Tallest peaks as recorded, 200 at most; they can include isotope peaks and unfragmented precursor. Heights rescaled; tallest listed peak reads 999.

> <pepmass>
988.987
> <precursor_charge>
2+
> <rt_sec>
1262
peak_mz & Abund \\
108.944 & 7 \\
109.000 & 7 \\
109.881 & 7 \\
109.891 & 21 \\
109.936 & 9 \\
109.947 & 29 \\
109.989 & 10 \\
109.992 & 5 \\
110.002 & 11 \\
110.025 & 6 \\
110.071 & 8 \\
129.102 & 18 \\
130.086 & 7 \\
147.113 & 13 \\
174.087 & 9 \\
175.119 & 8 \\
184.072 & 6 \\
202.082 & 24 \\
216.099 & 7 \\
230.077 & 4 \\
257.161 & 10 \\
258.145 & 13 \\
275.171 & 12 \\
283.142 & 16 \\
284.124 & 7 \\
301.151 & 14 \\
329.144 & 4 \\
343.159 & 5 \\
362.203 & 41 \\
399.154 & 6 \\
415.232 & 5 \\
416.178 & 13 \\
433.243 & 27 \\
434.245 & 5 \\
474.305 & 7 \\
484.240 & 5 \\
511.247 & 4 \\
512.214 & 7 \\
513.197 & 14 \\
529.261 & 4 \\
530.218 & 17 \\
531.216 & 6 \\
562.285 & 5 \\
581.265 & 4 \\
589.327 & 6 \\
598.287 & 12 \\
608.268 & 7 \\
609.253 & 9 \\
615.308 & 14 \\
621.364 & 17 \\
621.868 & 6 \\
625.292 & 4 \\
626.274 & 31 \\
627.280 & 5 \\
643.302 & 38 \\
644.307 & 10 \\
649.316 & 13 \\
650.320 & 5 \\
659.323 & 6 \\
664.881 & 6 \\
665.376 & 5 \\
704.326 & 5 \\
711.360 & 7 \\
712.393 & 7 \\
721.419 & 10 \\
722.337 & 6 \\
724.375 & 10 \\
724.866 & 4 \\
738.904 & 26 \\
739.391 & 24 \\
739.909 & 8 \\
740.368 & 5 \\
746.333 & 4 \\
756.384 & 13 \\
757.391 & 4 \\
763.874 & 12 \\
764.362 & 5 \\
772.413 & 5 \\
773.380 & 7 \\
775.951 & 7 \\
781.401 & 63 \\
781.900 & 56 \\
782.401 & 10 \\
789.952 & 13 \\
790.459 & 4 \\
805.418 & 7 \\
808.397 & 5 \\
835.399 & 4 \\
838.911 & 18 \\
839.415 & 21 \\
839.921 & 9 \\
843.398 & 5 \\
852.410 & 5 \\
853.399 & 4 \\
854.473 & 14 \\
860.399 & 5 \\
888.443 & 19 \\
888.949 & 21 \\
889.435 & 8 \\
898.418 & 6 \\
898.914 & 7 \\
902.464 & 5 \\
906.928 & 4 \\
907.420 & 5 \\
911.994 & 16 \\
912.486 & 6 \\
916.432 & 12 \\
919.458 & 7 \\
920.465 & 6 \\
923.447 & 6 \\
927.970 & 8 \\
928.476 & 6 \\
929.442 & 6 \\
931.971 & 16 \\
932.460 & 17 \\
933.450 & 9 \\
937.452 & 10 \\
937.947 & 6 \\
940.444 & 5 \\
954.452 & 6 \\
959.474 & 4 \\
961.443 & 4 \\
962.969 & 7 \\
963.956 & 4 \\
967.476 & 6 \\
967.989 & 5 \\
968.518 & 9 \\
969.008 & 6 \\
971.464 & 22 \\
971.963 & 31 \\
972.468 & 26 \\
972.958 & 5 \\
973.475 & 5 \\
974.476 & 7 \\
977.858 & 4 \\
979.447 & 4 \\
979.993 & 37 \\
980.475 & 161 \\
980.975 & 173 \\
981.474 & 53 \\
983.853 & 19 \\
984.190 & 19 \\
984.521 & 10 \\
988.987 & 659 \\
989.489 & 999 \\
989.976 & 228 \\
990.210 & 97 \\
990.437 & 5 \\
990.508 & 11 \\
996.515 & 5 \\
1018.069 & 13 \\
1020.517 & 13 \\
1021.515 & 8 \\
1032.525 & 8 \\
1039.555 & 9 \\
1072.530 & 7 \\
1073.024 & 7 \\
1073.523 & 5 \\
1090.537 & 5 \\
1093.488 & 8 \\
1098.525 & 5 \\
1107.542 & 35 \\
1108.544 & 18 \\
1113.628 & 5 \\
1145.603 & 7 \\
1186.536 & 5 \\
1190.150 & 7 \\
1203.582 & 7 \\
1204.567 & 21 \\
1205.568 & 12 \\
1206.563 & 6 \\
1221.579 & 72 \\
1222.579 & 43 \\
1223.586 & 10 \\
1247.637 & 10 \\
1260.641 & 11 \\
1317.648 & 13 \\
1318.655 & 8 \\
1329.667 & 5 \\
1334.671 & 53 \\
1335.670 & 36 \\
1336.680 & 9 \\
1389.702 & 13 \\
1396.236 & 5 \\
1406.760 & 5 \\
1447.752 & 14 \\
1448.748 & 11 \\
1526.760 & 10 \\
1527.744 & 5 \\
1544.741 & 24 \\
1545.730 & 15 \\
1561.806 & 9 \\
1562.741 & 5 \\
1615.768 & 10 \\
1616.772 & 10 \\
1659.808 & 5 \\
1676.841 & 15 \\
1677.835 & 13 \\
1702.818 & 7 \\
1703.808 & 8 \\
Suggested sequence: NSVDNLLNSTNRSEASQK 99%
PTMs: none | Elemental formula: C78H133N27O33 | Matched intensity: 73% | Bond coverage: 17 of 17 | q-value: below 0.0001 | Source protein: Type II and III secretion system protein (Amuc_1098, B2UR39) | Species: Akkermansia muciniphila
Ion assignments:
| m/z | ion |
|---|---|
| 129.102 | y1-H2O+ |
| 130.086 | y1-NH3+ |
| 147.113 | y1+ |
| 174.087 | a2+ |
| 184.072 | b2-H2O+ |
| 202.082 | b2+ |
| 216.099 | int(TN) |
| 230.077 | int(DN) |
| 257.161 | y2-H2O+ |
| 258.145 | y2-NH3+ |
| 275.171 | y2+ |
| 283.142 | b3-H2O+ |
| 284.124 | b3-NH3+ |
| 301.151 | b3+ |
| 329.144 | int(VDN) |
| 343.159 | int(DNL) |
| 362.203 | y3+ |
| 399.154 | b4-NH3+ |
| 415.232 | y4-H2O+ |
| 416.178 | b4+ |
| 433.243 | y4+ |
| 434.245 | y4+ M+1 |
| 512.214 | b5-H2O+ |
| 513.197 | b5-NH3+ |
| 530.218 | b5+ |
| 531.216 | b5+ M+1 |
| 562.285 | y5+ |
| 615.308 | a6+ |
| 625.292 | b6-H2O+ |
| 626.274 | b6-NH3+ |
| 627.280 | b6-NH3+ M+1 |
| 643.302 | b6+ |
| 644.307 | b6+ M+1 |
| 649.316 | y6+ |
| 650.320 | y6+ M+1 |
| 659.323 | y12-NH3++ |
| 724.375 | y13++ |
| 756.384 | b7+ |
| 757.391 | b7+ M+1 |
| 763.874 | b14-H2O++ |
| 764.362 | b14-NH3++ |
| 781.401 | y14++ |
| 781.900 | y14++ M+1 |
| 782.401 | y14++ M+2 |
| 805.418 | y7+ |
| 808.397 | b15++ |
| 838.911 | y15++ |
| 839.415 | y15++ M+1 |
| 839.921 | y15++ M+2 |
| 843.398 | b16-NH3++ |
| 852.410 | b8-H2O+ |
| 853.399 | b8-NH3+ |
| 888.443 | y16++ |
| 888.949 | y16++ M+1 |
| 906.928 | b17-H2O++ |
| 919.458 | y8+ |
| 920.465 | y8+ M+1 |
| 923.447 | y17-NH3++ |
| 931.971 | y17++ |
| 940.444 | b9-NH3+ |
| 979.993 | parent-H2O++ |
| 980.475 | parent-NH3++ |
| 980.975 | parent-NH3++ M+1 |
| 981.474 | parent-NH3++ M+2 |
| 988.987 | parent++ |
| 989.489 | parent++ M+1 |
| 1020.517 | y9+ |
| 1021.515 | y9+ M+1 |
| 1107.542 | y10+ |
| 1108.544 | y10+ M+1 |
| 1203.582 | y11-H2O+ |
| 1204.567 | y11-NH3+ |
| 1205.568 | y11-NH3+ M+1 |
| 1206.563 | y11-NH3+ M+2 |
| 1221.579 | y11+ |
| 1222.579 | y11+ M+1 |
| 1223.586 | y11+ M+2 |
| 1317.648 | y12-NH3+ |
| 1318.655 | y12-NH3+ M+1 |
| 1334.671 | y12+ |
| 1335.670 | y12+ M+1 |
| 1336.680 | y12+ M+2 |
| 1447.752 | y13+ |
| 1448.748 | y13+ M+1 |
| 1544.741 | b14+ |
| 1561.806 | y14+ |
| 1615.768 | b15+ |
| 1616.772 | b15+ M+1 |
| 1659.808 | y15-NH3+ |
| 1676.841 | y15+ |
| 1677.835 | y15+ M+1 |
| 1702.818 | b16+ |
| 1703.808 | b16+ M+1 |
Probably mixed in: RVHGGALALTHKSLHEDIVTQDDVSIR, 3+, precursor 989.86. Ions: y1+ 175.119, y4+ 474.305, y5+ 589.327, b11+ 1113.628, y11+ 1260.641

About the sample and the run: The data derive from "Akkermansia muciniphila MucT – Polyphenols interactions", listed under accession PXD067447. Source species: Akkermansia muciniphila ATCC BAA-835. Proteolytic enzyme: trypsin. Note that the data were acquired on Orbitrap Exploris 480 with HCD fragmentation.